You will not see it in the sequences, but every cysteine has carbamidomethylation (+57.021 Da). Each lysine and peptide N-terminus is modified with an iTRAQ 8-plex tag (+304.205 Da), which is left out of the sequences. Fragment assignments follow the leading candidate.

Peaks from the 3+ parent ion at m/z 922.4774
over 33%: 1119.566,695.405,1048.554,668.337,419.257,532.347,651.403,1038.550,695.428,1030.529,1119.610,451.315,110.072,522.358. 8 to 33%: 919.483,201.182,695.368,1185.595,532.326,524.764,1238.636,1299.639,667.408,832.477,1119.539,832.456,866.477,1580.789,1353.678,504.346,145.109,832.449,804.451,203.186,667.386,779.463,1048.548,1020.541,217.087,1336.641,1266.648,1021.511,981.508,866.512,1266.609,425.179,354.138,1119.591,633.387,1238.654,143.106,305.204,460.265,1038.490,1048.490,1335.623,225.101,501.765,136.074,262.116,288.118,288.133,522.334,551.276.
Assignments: [(451.315, "y1 +K"), (522.358, "y2 +A"), (651.403, "y3 +E"), (779.463, "y4 +Q"), (866.477, "y5 +S"), (981.508, "y6 +D"), (1038.550, "y7 +G"), (1185.595, "y8 +F"), (1299.639, "y9 +N"), (419.257, "b1 +N"), (532.347, "b2 +L"), (695.405, "b3 +Y"), (832.456, "b4 +H"), (919.483, "b5 +S"), (1048.548, "b6 +E"), (524.764, "b6++"), (1119.566, "b7 +A"), (1266.648, "b8 +F"), (1353.678, "b9 +S"), (1580.789, "b11 +IN"), (633.387, "y3-H2O"), (1020.541, "y7-H2O"), (1021.511, "y7-NH3"), (1030.529, "b6-H2O"), (551.276, "b7-H2O++"), (1336.641, "b9-NH3"), (668.337, "b9-H2O++"), (504.346, "a2"), (667.408, "a3"), (1238.636, "a8"), (262.116, "internal-NF"), (288.118, "internal-SEA"), (354.138, "internal-HSE"), (425.179, "internal-HSEA"), (110.072, "immonium H"), (136.074, "immonium Y")]
Interpretation: NLYHSEAFSINFGDSQEAK
Probability: 0.99
Other candidates: nothing close
Elemental formula: C109[13C]14H185N31[15N]2O39; Explained intensity: 64%; Cleavages seen: 18 of 18; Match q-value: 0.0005; Protein: Serpin domain-containing protein (SERPINA4, A0ABI7Y024); Residues: 227-245; Species: Felis catus; Neutral mass: 2764.410 Da; Order not fixed by the main ion series: none

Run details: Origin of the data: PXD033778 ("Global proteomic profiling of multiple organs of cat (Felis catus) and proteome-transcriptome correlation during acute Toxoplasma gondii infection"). Taxonomy: Felis catus. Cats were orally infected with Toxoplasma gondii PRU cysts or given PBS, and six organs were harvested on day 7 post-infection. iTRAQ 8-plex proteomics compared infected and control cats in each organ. Tissue lysed in urea/thiourea, trypsin digestion, 8-plex iTRAQ labelling, SCX into 20 fractions, nanoLC on C18, TripleTOF 5600 data-dependent acquisition. Recorded for this sample: time: 7 days post-infection. Proteins were subjected to digestion with trypsin. Spectrometer: TripleTOF 5600.